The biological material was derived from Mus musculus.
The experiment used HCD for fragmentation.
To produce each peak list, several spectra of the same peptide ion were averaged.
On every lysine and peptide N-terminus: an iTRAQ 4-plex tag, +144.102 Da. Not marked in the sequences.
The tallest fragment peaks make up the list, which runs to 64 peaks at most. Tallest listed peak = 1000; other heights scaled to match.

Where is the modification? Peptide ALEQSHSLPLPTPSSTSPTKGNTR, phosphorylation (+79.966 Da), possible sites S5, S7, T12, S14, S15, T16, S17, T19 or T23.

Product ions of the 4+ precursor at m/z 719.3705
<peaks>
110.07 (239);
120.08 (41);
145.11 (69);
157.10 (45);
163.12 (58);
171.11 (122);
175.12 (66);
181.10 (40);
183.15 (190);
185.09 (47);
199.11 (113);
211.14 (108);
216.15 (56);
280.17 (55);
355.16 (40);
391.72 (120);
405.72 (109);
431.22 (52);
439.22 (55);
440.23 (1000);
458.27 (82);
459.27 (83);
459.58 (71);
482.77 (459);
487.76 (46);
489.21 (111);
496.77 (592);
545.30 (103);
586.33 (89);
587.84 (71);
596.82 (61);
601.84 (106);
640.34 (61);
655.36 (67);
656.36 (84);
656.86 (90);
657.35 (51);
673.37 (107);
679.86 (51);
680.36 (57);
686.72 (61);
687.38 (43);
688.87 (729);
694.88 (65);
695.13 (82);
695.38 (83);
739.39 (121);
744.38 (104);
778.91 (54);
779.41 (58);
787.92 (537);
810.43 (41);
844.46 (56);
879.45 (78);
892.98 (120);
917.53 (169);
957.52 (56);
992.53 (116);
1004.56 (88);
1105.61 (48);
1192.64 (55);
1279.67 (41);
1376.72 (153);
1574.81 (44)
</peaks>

ALEQSHS(ph)LPLPTPSSTSPTKGNTR, modified at S7. On the basis of b6(2+) at 405.72 and b5 at 673.37, the site that fits is S7, not S5. Evidence: y13(2+) at 739.39, y14(2+) at 787.92 and y16(2+) at 892.98. Fits S7. Does not fit T12. The modification must be on S7, not on S14, to fit y12(2+) at 688.87, y14(2+) at 787.92 and y12 at 1376.72.

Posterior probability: 98%
Peak annotations: 110.07 [H immonium] | 145.11 [tag ion] | 157.10 [internal PS-CO] | 171.11 [internal PT-CO] | 175.12 [y1] | 181.10 [internal PT-H2O] | 183.15 [internal LP-CO] | 185.09 [internal PS] | 199.11 [internal PT] | 211.14 [internal LP] | 216.15 [b1] | 405.72 [b6(2+)] | 440.23 [b7-H3PO4(2+)] | 458.27 [b3] | 459.27 [y7(2+)] | 459.58 [y12(3+)] | 489.21 [b7(2+)] | 496.77 [b8-H3PO4(2+)] | 545.30 [b9-H3PO4(2+)] | 586.33 [b4] | 596.82 [y10(2+)] | 601.84 [b10-H3PO4(2+)] | 640.34 [y11(2+)] | 655.36 [b5-H2O] | 673.37 [b5] | 679.86 [y12-H2O(2+)] | 680.36 [y12-H2O(2+)+i] | 688.87 [y12(2+)] | 694.88 [parent-H3PO4(4+)] | 695.13 [parent-H3PO4(4+)+i] | 695.38 [parent-H3PO4(4+)+2i] | 739.39 [y13(2+)] | 778.91 [y14-H2O(2+)] | 779.41 [y14-H2O(2+)+i] | 787.92 [y14(2+)] | 844.46 [y15(2+)] | 879.45 [b7-H3PO4] | 892.98 [y16(2+)] | 917.53 [y7] | 992.53 [b8-H3PO4] | 1004.56 [y8] | 1105.61 [y9] | 1192.64 [y10] | 1279.67 [y11] | 1376.72 [y12] | 1574.81 [y14]